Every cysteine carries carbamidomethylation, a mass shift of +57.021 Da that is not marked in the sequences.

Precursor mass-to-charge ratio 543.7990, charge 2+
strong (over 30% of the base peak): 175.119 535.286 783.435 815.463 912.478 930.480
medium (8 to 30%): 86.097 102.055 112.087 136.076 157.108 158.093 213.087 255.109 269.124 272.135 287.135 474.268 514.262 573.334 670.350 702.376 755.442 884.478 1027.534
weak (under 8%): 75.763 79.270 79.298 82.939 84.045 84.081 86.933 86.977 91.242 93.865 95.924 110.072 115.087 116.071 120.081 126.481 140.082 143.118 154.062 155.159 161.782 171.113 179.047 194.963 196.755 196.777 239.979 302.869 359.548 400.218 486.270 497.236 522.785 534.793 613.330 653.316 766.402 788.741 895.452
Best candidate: RDIEVGLER (prob. 99%)
Elemental formula: C45H79N15O16; Calculated mass: 1085.5829 Da; Backbone bonds with an ion: 8 of 8; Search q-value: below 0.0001; Species: Sordaria macrospora; Precursor neutral mass: 1085.583 Da; Order not fixed by the main ion series: none
Assignments:
84.045 → imm. E-H2O
86.097 → imm. L/I
102.055 → imm. E
112.087 → imm. R-NH3
143.118 → int. GL-CO
157.108 → y(1)-H2O+
158.093 → y(1)-NH3+
171.113 → int. GL
175.119 → y(1)+
255.109 → b(2)-NH3+
272.135 → b(2)+
287.135 → y(2)-NH3+
400.218 → y(3)-NH3+
474.268 → y(4)+
486.270 → a(4)+
497.236 → b(4)-NH3+
514.262 → b(4)+
534.793 → p-H2O++
535.286 → p-NH3++
573.334 → y(5)+
613.330 → b(5)+
670.350 → b(6)+
702.376 → y(6)+
755.442 → a(7)+
766.402 → b(7)-NH3+
783.435 → b(7)+
815.463 → y(7)+
884.478 → a(8)+
895.452 → b(8)-NH3+
912.478 → b(8)+
930.480 → y(8)+

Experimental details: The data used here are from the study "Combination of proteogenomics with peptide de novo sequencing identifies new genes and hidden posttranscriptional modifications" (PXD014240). The origin of the sample is Sordaria macrospora. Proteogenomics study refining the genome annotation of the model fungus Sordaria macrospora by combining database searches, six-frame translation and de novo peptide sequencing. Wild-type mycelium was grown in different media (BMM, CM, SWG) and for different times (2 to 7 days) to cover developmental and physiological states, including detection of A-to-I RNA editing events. Conditions of this sample: strain: R19027 (wild type); genotype: wild type; genome: PRJNA391581; material: mycelium; time: 7 days; medium: BMM liquid medium; method: trypsin digestion, pH 8. Peptides were produced with trypsin as the protease.